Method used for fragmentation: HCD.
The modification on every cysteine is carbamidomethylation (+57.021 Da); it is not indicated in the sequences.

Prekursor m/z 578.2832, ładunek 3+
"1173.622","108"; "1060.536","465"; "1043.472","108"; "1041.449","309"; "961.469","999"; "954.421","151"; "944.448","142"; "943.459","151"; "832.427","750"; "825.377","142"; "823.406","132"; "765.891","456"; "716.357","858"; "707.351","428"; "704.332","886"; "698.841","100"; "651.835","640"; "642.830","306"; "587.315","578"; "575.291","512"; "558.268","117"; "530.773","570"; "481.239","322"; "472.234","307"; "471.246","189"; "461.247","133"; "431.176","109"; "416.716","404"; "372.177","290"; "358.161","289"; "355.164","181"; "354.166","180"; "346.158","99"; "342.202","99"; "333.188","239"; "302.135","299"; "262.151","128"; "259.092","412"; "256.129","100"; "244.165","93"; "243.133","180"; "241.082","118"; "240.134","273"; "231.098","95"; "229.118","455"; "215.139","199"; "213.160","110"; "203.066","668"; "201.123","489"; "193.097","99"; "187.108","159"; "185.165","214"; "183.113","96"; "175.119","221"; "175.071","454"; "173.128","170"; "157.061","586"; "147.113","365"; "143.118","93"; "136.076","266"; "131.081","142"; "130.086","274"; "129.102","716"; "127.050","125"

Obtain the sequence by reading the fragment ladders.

The precursor, m/z 578.2832 with charge state 3+, has neutral mass 1731.828 Da.

The y ions, taken from the C-terminus, build up from water plus a proton (19.018):
y1 175.119: +156.101 = R
y2 262.151: +87.032 = S
y3 333.188: +71.037 = A
y4 461.247: +128.059 = Q
y5 575.291: +114.044 = N
y6 704.332: +129.041 = E
y7 832.427: +128.095 = K
y8 961.469: +129.042 = E
y9 1060.536: +99.067 = V
y10 1173.622: +113.086 = L/I
Between the last y ion and the whole peptide (MH+): 559.21 = residues not identified by this step

Series: b; read from: N-terminus; start: a proton (1.007):
b2 203.066: +202.059 = a gap that fits A + M, or D + S (order open)
b3 302.135: +99.069 = V
b4 431.176: +129.041 = E

b 431.176 plus y 1173.622 differs from the neutral mass plus two protons by 129.04 = E

Partial sequence: <gap 202.059>VEELVEKENQASR. Each L may be isoleucine.

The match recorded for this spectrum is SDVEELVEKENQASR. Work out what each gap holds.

SD weighs 202.059, for the gap of 202.059.
The peptide's calculated mass is 1731.828 Da.

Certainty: confident, 99%
What each peak is: 175.071 -> a2; 175.119 -> y1; 185.165 -> internal LV-CO; 201.123 -> internal VE-CO; 203.066 -> b2; 213.160 -> internal LV; 215.139 -> internal EL-CO; 229.118 -> internal VE; 231.098 -> internal EE-CO; 241.082 -> internal EE-H2O; 243.133 -> internal EL; 259.092 -> internal EE; 262.151 -> y2; 302.135 -> b3; 333.188 -> y3; 342.202 -> internal ELV; 354.166 -> internal EEL-H2O; 358.161 -> internal VEE; 372.177 -> internal EEL; 416.716 -> y7²⁺; 431.176 -> b4; 461.247 -> y4; 471.246 -> internal VEEL; 472.234 -> y8-H2O²⁺; 481.239 -> y8²⁺; 530.773 -> y9²⁺; 558.268 -> y5-NH3; 575.291 -> y5; 587.315 -> y10²⁺; 642.830 -> y11-H2O²⁺; 651.835 -> y11²⁺; 704.332 -> y6; 707.351 -> y12-H2O²⁺; 716.357 -> y12²⁺; 765.891 -> y13²⁺; 823.406 -> y14²⁺; 832.427 -> y7; 943.459 -> y8-H2O; 944.448 -> y8-NH3; 961.469 -> y8; 1060.536 -> y9; 1173.622 -> y10